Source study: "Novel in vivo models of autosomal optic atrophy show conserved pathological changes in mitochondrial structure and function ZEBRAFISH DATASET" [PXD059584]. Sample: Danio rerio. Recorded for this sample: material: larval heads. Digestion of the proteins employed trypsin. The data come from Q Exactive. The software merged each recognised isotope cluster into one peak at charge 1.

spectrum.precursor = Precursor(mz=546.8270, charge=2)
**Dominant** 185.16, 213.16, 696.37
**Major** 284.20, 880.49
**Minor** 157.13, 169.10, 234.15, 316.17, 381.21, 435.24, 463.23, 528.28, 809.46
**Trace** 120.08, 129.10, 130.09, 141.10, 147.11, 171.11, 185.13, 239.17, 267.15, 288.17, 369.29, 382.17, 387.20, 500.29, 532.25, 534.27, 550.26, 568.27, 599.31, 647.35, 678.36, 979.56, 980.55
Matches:
* LVAIPAFFSK (0.99)
Calculated monoisotopic mass: 1091.6379 Da
Mass error: +1.4 ppm
Cleavages seen: 9 of 9
From protein: Opsin-1, short-wave-sensitive 1 (opn1sw1, Q9W6A9)
Residues: 280-289
Organism: Danio rerio
Precursor neutral mass: 1091.639 Da
Fragment ions: 120.08 is Imm-F, 129.10 is y1-H2O, 130.09 is y1-NH3, 141.10 is internal-PA-CO, 147.11 is y1, 157.13 is internal-AI-CO, 169.10 is internal-PA, 171.11 is internal-VA, 185.13 is internal-AI, 185.16 is a2, 213.16 is b2, 234.15 is y2, 284.20 is b3, 316.17 is internal-PAF, 381.21 is y3, 382.17 is internal-FFS, 463.23 is internal-PAFF, 528.28 is y4, 550.26 is internal-PAFFS, 599.31 is y5, 678.36 is y6-H2O, 696.37 is y6, 809.46 is y7, 880.49 is y8, 979.56 is y9